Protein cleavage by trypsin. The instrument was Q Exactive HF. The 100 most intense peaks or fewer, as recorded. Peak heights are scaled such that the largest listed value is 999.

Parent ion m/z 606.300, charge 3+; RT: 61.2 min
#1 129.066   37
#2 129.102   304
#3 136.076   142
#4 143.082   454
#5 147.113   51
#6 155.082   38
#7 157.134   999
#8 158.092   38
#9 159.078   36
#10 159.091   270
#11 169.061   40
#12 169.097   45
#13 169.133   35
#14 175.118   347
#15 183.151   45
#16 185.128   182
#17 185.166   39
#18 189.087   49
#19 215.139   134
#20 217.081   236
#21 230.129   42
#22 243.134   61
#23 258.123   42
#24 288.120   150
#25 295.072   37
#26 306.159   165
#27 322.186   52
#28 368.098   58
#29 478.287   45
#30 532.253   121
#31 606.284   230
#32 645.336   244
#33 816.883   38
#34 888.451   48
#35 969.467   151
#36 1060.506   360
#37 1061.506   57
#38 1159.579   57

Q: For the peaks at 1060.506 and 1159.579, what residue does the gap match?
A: The spacing of 99.073 matches valine (V), whose residue mass is 99.068.

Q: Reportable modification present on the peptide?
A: None to report.

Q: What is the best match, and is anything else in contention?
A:
  AISEAWVGDKDLPEMR, 0.99

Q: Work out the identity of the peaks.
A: 175.12: y1+; 306.16: y2+; 532.25: y4+; 645.34: y5+; 888.45: y7+; 1060.51: y9+; 1159.58: y10+; 816.88: y14++; 185.13: b2+; 158.09: y1-NH3+; 157.13: a2+; 189.09: int SE-CO; 217.08: int SE; 230.13: int AW-CO; 258.12: int AW; 288.12: int SEA; 159.09: imm. W; 1061.51: y9+ iso1

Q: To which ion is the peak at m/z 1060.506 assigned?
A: m/z 1060.506 corresponds to y9+, i.e. the last 9 residues (GDKDLPEMR), charge 1+.

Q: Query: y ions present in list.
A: y1, y2, y4, y5, y7, y9, y10 and y14.

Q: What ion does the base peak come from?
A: m/z 157.134 is assigned as a2+, that is, the first 2 residues (AI), charge 1+, minus CO.

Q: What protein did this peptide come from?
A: DUF2156 domain-containing protein (PWF71_13900, A0AAJ5V922, Microbacterium maritypicum), residues 501 to 516 (shared; other genes: 2).